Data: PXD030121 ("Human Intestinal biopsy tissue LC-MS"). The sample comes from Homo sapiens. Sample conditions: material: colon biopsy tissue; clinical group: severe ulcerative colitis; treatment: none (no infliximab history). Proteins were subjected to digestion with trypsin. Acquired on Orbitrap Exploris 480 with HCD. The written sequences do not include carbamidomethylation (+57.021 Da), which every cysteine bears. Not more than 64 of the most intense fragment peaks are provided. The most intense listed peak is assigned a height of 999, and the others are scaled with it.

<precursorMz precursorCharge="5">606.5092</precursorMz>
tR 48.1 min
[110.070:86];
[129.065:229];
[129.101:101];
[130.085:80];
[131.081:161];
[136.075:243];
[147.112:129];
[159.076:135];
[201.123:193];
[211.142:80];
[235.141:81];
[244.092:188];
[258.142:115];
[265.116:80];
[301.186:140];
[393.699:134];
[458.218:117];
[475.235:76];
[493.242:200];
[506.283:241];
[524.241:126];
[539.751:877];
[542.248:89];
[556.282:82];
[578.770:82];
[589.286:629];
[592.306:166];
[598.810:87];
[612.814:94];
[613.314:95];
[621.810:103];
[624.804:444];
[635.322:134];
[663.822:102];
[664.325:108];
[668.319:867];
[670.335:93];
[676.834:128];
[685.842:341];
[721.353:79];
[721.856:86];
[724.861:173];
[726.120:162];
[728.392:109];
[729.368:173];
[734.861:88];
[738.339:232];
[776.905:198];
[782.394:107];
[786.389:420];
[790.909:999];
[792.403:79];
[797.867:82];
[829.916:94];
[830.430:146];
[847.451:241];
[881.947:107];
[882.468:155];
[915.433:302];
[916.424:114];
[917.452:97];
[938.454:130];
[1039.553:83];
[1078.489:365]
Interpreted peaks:
- 147.112: y1+ +K
- 493.242: y4+ +SCV
- 592.306: y5+ +V
- 729.368: y6+ +H
- 786.389: y7+ +G
- 393.699: y7++
- 915.433: y8+ +E
- 458.218: y8++
- 1078.489: y9+ +Y
- 539.751: y9++
- 589.286: y10++ +V
- 624.804: y11++ +A
- 668.319: y12++ +S
- 724.861: y13++ +L
- 129.065: b2+ +GA
- 244.092: b3+ +D
- 578.770: b11++
- 635.322: b12++ +I
- 685.842: b13++ +T
- 790.909: b15++ +PL
- 847.451: b16++ +L
- 129.101: y1-H2O+
- 130.085: y1-NH3+
- 475.235: y4-H2O+
- 524.241: b6-H2O+
- 676.834: b13-H2O++
- 782.394: b15-NH3++
- 131.081: internal SA-CO
- 159.076: internal SA
- 201.123: internal LS
- 211.142: internal PL
- 258.142: internal SAV
- 110.070: H immonium
- 136.075: Y immonium
Possible peptides:
#1 GADINAPDKHHITPLLSAVYEGHVSCVK | 0.99
Molecular formula: C133H210N38O41S; Error: -4.6 ppm; Matched intensity: 72%